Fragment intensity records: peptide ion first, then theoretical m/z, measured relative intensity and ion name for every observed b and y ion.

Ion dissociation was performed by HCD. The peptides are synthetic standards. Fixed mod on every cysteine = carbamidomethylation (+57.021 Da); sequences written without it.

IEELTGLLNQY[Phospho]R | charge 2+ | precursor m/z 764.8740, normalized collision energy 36
* 175.119 -> 320 "y1",
* 243.134 -> 1000 "b2",
* 372.177 -> 550 "b3",
* 418.149 -> 60 "y2",
* 546.207 -> 110 "y3",
* 660.250 -> 560 "y4",
* 773.334 -> 590 "y5",
* 886.418 -> 260 "y6",
* 943.440 -> 910 "y7",
* 1044.487 -> 660 "y8",
* 1157.571 -> 180 "y9",
* 1286.614 -> 130 "y10"

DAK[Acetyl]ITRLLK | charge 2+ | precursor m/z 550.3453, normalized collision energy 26
* 147.113 -> 940 "y1",
* 260.197 -> 370 "y2",
* 357.177 -> 700 "b3",
* 364.208 -> 280 "b6++",
* 373.281 -> 70 "y3",
* 420.751 -> 490 "b7++",
* 457.313 -> 670 "y7++",
* 477.293 -> 100 "b8++",
* 492.832 -> 1000 "y8++",
* 529.382 -> 80 "y4",
* 630.430 -> 600 "y5",
* 727.410 -> 90 "b6",
* 743.514 -> 510 "y6",
* 840.494 -> 700 "b7",
* 913.619 -> 110 "y7",
* 953.578 -> 940 "b8"

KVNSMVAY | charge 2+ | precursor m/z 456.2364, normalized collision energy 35
* 182.081 -> 1000 "y1",
* 228.171 -> 20 "b2",
* 253.118 -> 300 "y2",
* 342.214 -> 30 "b3",
* 429.246 -> 60 "b4",
* 560.286 -> 200 "b5",
* 659.354 -> 190 "b6",
* 730.392 -> 90 "b7"

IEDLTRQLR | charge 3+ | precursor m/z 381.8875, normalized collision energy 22
* 243.134 -> 40 "b2",
* 393.751 -> 80 "y6++",
* 451.264 -> 520 "y7++",
* 515.786 -> 1000 "y8++"

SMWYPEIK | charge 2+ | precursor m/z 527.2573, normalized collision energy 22
* 147.113 -> 20 "y1",
* 219.080 -> 290 "b2",
* 260.197 -> 40 "y2",
* 405.159 -> 130 "b3",
* 418.221 -> 270 "y6++",
* 483.741 -> 50 "y7++",
* 486.292 -> 260 "y4",
* 568.222 -> 30 "b4",
* 649.356 -> 320 "y5",
* 835.435 -> 1000 "y6"

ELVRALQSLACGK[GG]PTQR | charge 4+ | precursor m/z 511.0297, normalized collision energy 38
* 175.119 -> 140 "y1",
* 243.134 -> 30 "b2",
* 251.143 -> 90 "y4++",
* 303.178 -> 40 "y2",
* 372.212 -> 20 "y5++",
* 404.225 -> 80 "y3",
* 480.738 -> 70 "y7++",
* 498.303 -> 20 "b4",
* 501.278 -> 1000 "y4",
* 516.256 -> 40 "y8++",
* 569.341 -> 40 "b5",
* 682.425 -> 70 "b6",
* 743.416 -> 80 "y5",
* 800.437 -> 270 "y6",
* 810.483 -> 20 "b7",
* 897.515 -> 30 "b8",
* 960.468 -> 210 "y7",
* 1031.505 -> 150 "y8",
* 1144.589 -> 30 "y9"

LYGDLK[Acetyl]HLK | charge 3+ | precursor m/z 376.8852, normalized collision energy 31
* 147.113 -> 520 "y1",
* 260.197 -> 340 "y2",
* 277.155 -> 20 "b2",
* 340.726 -> 480 "y5++",
* 397.256 -> 810 "y3",
* 398.240 -> 260 "y6++",
* 426.751 -> 470 "y7++",
* 508.282 -> 180 "y8++",
* 567.361 -> 890 "y4",
* 680.445 -> 510 "y5",
* 795.472 -> 330 "y6",
* 852.494 -> 1000 "y7",
* 869.452 -> 30 "b7"

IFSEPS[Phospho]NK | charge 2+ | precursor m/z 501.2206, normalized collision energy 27
* 147.113 -> 110 "y1",
* 261.160 -> 690 "b2",
* 348.192 -> 80 "b3",
* 444.679 -> 30 "y7++",
* 477.234 -> 30 "b4",
* 525.207 -> 240 "y4",
* 741.286 -> 1000 "b6",
* 888.350 -> 480 "y7"

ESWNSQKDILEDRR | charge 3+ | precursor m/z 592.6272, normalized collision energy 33
* 166.114 -> 520 "y2++",
* 175.119 -> 540 "y1",
* 217.082 -> 90 "b2",
* 223.627 -> 170 "y3++",
* 331.220 -> 430 "y2",
* 344.690 -> 60 "y5++",
* 401.233 -> 680 "y6++",
* 430.698 -> 10 "b7++",
* 446.247 -> 70 "y3",
* 458.746 -> 130 "y7++",
* 522.793 -> 200 "y8++",
* 586.823 -> 180 "y9++",
* 630.339 -> 850 "y10++",
* 687.360 -> 1000 "y11++",
* 688.374 -> 140 "y5",
* 780.400 -> 360 "y12++",
* 801.458 -> 80 "y6",
* 823.916 -> 140 "y13++",
* 916.485 -> 20 "y7",
* 975.417 -> 30 "b8"

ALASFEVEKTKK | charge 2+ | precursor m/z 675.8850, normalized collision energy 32
* 147.113 -> 150 "y1",
* 185.128 -> 1000 "b2",
* 256.166 -> 280 "b3",
* 275.208 -> 90 "y2",
* 343.198 -> 80 "b4",
* 376.255 -> 160 "y3",
* 431.256 -> 30 "y7++",
* 490.266 -> 10 "b5",
* 504.350 -> 230 "y4",
* 504.790 -> 130 "y8++",
* 548.306 -> 270 "y9++",
* 583.824 -> 370 "y10++",
* 619.309 -> 30 "b6",
* 633.393 -> 240 "y5",
* 640.366 -> 100 "y11++",
* 732.461 -> 310 "y6",
* 847.420 -> 10 "b8",
* 861.504 -> 370 "y7",
* 1008.572 -> 300 "y8",
* 1076.562 -> 30 "b10",
* 1095.604 -> 390 "y9",
* 1166.642 -> 420 "y10",
* 1204.657 -> 20 "b11"

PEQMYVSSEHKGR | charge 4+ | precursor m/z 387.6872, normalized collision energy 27
* 175.119 -> 20 "y1",
* 227.103 -> 80 "b2",
* 232.140 -> 70 "y2",
* 249.151 -> 120 "y4++",
* 267.472 -> 10 "y7+++",
* 313.672 -> 40 "y5++",
* 355.161 -> 520 "b3",
* 357.188 -> 170 "y6++",
* 360.235 -> 100 "y3",
* 400.704 -> 1000 "y7++",
* 450.238 -> 450 "y8++",
* 486.202 -> 280 "b4",
* 497.294 -> 120 "y4",
* 531.770 -> 80 "y9++",
* 626.337 -> 50 "y5",
* 649.265 -> 100 "b5",
* 713.369 -> 70 "y6",
* 800.401 -> 110 "y7"

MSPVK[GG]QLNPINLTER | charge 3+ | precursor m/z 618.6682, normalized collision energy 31
* 175.119 -> 60 "y1",
* 219.080 -> 280 "b2",
* 304.162 -> 30 "y2",
* 316.133 -> 20 "b3",
* 405.209 -> 110 "y3",
* 415.201 -> 60 "b4",
* 421.740 -> 430 "y7++",
* 449.744 -> 20 "b7++",
* 478.762 -> 60 "y8++",
* 506.766 -> 30 "b8++",
* 518.293 -> 130 "y4",
* 599.333 -> 30 "y10++",
* 632.336 -> 1000 "y5",
* 657.339 -> 40 "b5",
* 720.402 -> 120 "y11++",
* 745.420 -> 150 "y6",
* 769.936 -> 40 "y12++",
* 785.397 -> 90 "b6",
* 818.462 -> 490 "y13++",
* 842.473 -> 990 "y7",
* 861.979 -> 90 "y14++",
* 898.482 -> 30 "b7",
* 956.516 -> 250 "y8",
* 1012.524 -> 70 "b8",
* 1069.600 -> 80 "y9",
* 1197.659 -> 70 "y10"

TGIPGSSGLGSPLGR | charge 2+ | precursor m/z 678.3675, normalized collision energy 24
* 272.160 -> 30 "b3",
* 442.277 -> 10 "y4",
* 542.791 -> 1000 "y12++",
* 586.331 -> 30 "y6",
* 599.333 -> 30 "y13++",
* 756.436 -> 10 "y8",
* 843.468 -> 10 "y9",
* 987.522 -> 10 "y11",
* 1084.575 -> 100 "y12"